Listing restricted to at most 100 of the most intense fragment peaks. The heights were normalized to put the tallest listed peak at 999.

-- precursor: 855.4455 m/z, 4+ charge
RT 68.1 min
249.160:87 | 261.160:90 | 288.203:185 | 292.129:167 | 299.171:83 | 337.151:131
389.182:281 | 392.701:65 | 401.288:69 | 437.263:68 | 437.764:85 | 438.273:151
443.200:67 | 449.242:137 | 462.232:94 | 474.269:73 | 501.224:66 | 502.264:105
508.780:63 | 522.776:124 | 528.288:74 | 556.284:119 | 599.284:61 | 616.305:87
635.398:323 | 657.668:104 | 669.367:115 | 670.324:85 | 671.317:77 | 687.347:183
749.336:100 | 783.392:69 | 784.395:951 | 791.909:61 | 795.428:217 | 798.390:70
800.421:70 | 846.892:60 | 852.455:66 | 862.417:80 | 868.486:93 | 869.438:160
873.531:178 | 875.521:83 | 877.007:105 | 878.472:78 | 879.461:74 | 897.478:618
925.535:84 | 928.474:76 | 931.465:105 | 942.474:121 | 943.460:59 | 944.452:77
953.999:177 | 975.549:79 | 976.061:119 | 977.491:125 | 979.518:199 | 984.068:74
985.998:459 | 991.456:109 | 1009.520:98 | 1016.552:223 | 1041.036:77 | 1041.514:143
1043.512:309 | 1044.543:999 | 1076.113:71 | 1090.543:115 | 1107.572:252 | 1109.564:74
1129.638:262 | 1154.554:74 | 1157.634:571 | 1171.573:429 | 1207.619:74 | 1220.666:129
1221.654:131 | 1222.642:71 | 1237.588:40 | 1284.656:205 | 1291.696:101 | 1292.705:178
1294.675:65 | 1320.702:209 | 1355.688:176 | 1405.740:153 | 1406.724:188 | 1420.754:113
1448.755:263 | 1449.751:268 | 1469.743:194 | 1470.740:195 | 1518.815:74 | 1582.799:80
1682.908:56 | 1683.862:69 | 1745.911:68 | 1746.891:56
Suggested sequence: GRDNIIDLFLYQPQYLNAIQTM(ox)C(cam)PHILR
Posterior probability: 0.99
PTMs: oxidation on M22 and carbamidomethylation on C23
Elemental formula: C153H240N42O43S2
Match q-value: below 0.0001
Source protein: Eukaryotic translation initiation factor 3 subunit E (EIF3E, P60228)
Measured neutral mass: 3417.753 Da
Order not fixed by the main ion series: G1-N4, P13-Y15, P24-H25, L27-R28
What each peak is:
261.160 y4-NH3 2+
288.203 y2
292.129 YQ internal
299.171 LNA internal
389.182 YQP internal
392.701 b7 2+
401.288 y3
443.200 b4
449.242 b8 2+
462.232 YLNA internal
502.264 LYQP internal
522.776 b9 2+
528.288 a5
556.284 b5
616.305 PQYLN internal
635.398 y5
657.668 y16 3+
669.367 b6
687.347 PQYLNA internal
783.392 y13-NH3 2+
784.395 b7
791.909 y13 2+
795.428 y6
878.472 y7-CH4SO
879.461 b8-H2O
897.478 b8
928.474 y15-H2O 2+
942.474 y7
953.999 y16-CH4SO 2+
977.491 y16-NH3 2+
979.518 y8-CH4SO
985.998 y16 2+
1016.552 a9
1041.514 y17-NH3 2+
1043.512 y8
1044.543 b9
1107.572 y9-CH4SO
1129.638 a10
1154.554 y9-NH3
1157.634 b10
1171.573 y9
1284.656 y10
1291.696 y11-CH4SO
1292.705 a11
1320.702 b11
1355.688 y11
1405.740 y12-CH4SO
1420.754 a12
1448.755 b12
1449.751 b12 M+1
1469.743 y12
1470.740 y12 M+1
1518.815 y13-CH4SO

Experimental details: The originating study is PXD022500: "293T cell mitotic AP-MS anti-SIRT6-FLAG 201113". The biological source of the sample is Homo sapiens. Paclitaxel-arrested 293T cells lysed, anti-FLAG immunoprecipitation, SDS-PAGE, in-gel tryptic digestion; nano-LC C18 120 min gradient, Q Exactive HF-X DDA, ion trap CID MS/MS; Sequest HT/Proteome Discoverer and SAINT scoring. The sample: strain: HEK293T; material: cells; treatment: paclitaxel (mitotic arrest); time: mitosis; medium: DMEM with 10% fetal bovine serum; extract: anti-FLAG immunoprecipitation, in-gel digest. Peptides were produced with trypsin as the protease. Ion dissociation was performed by HCD.